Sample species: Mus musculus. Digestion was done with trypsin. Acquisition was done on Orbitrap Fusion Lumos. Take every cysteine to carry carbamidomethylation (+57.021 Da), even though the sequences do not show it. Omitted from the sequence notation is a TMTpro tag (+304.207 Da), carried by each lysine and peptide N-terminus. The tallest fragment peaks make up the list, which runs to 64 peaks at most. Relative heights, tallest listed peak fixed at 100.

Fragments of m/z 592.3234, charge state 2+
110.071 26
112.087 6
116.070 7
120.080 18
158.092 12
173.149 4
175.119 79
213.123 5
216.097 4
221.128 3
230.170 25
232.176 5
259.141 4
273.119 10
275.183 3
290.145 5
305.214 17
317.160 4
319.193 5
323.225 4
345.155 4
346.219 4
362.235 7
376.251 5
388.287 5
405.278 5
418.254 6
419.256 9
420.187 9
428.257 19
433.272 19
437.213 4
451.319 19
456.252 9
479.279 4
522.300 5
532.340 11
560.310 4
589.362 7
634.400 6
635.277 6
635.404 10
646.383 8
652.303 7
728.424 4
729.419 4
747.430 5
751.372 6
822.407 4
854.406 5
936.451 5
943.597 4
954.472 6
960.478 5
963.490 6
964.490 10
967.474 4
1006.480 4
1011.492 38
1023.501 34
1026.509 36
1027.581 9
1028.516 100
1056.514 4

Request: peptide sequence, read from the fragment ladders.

The precursor ion (m/z 592.3234, charge 2+) has a neutral mass of 1182.632 Da.

Here is the y series, read from the C-terminus and starting from water plus a proton (19.018):
y1 175.119: +156.101 = R
y2 290.145: +115.026 = D
y3 437.213: +147.068 = F
y? 652.303: +215.090 = a gap that could be N + T, or Q + S
y? 751.372: +99.069 = V
y? 822.407: +71.035 = A
Spacing between the final y ion and MH+: 361.23 = G with the terminal +304.21

b ladder as read from the N-terminus, with a proton (1.007) as the base:
b1 362.235: +361.228 = G with the terminal +304.21
b2 433.272: +71.037 = A
b3 532.340: +99.068 = V
b4 589.362: +57.022 = G
b5 646.383: +57.021 = G
b6 747.430: +101.047 = T
MH+ less water exceeds the last b ion by 418.20, corresponding to an unread stretch

The peptide in the match is GAVGGTFDR, at 1182.632 Da by calculation.

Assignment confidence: very high
Interpreted peaks: 175.12 is y1; 433.27 is b2; 120.08 is imm F; 305.21 is whole tag; 158.09 is y1-NH3; 532.34 is b3; 273.12 is y2-NH3; 420.19 is y3-NH3; 646.38 is b5; 362.24 is b1; 589.36 is b4; 652.30 is y6; 112.09 is imm R-NH3; 635.28 is y6-NH3; 751.37 is y7; 290.15 is y2; 747.43 is b6; 405.28 is a2; 216.10 is int GGT; 729.42 is b6-H2O; 437.21 is y3; 822.41 is y8